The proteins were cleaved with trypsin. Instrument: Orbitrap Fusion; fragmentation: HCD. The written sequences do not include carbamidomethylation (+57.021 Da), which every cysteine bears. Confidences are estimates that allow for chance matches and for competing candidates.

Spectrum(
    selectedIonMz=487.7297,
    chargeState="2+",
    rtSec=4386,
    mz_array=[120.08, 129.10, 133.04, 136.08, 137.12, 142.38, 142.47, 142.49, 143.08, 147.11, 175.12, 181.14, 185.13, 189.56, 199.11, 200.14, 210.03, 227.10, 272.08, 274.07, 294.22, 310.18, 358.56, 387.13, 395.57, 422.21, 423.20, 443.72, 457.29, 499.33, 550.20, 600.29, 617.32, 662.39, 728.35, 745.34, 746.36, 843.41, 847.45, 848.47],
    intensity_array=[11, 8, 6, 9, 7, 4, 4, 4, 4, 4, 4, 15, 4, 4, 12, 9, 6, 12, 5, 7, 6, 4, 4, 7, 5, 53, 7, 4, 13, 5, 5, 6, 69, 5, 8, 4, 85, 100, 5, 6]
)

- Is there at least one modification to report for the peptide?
  Yes, the peptide is modified: a heavy SILAC label on R7.

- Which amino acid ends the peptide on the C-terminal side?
  R = arginine.

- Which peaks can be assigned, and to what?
  181.14 is y(1) +R(+6), 294.22 is y(2) +I, 457.29 is y(3) +Y, 617.32 is y(4) +C, 746.36 is y(5) +E, 843.41 is y(6) +P, 422.21 is y(6)²⁺, 600.29 is y(4)-NH3, 728.35 is y(5)-H2O, 199.11 is internal PE-CO, 227.10 is internal PE, 387.13 is internal PEC, 550.20 is internal PECY, 133.04 is imm(C(cam)), 136.08 is imm(Y)

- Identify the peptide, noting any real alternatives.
  MPECYIR(+6) [very strong]